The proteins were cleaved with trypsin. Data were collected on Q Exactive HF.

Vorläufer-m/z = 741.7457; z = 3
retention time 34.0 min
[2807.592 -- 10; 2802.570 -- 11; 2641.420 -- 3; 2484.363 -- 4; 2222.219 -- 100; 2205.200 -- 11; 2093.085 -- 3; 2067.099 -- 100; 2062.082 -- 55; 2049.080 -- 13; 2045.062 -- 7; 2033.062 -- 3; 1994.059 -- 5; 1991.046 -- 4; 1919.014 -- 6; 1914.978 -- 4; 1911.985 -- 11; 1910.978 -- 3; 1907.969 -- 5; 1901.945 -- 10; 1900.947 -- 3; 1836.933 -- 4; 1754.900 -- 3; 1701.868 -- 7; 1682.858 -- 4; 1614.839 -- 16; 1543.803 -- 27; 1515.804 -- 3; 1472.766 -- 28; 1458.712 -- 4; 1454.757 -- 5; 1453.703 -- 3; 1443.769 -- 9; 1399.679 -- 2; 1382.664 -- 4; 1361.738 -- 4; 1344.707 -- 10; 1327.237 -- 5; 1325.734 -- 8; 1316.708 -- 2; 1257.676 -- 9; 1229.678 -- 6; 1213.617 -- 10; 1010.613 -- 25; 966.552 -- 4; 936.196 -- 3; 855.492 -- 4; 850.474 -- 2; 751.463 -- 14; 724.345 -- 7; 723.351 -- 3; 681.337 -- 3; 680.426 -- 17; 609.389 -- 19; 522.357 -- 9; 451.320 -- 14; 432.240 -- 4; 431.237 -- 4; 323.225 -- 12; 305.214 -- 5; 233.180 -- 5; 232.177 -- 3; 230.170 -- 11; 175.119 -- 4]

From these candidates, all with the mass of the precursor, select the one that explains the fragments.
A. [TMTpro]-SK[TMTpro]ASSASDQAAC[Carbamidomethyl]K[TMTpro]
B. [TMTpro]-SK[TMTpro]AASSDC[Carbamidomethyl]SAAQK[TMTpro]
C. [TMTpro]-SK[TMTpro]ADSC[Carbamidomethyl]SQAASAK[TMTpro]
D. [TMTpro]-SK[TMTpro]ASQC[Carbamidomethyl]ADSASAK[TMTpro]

The peptide is [TMTpro]-SK[TMTpro]ADSC[Carbamidomethyl]SQAASAK[TMTpro] (C). Matches among the b and y ions: 2 for A, 2 for B, 15 for C and 8 for D.

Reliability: 99%
Ions assigned:
451.320  y1
522.357  y2
609.389  y3
680.426  y4
751.463  y5
966.552  y7
1213.617  y9
1399.679  y11
1010.613  b4
1257.676  b6
1344.707  b7
1472.766  b8
1543.803  b9
1614.839  b10
1701.868  b11
1382.664  y11-NH3
1454.757  b8-H2O
1754.900  b12-H2O
1229.678  a6
1316.708  a7
1515.804  a9
305.214  tag ion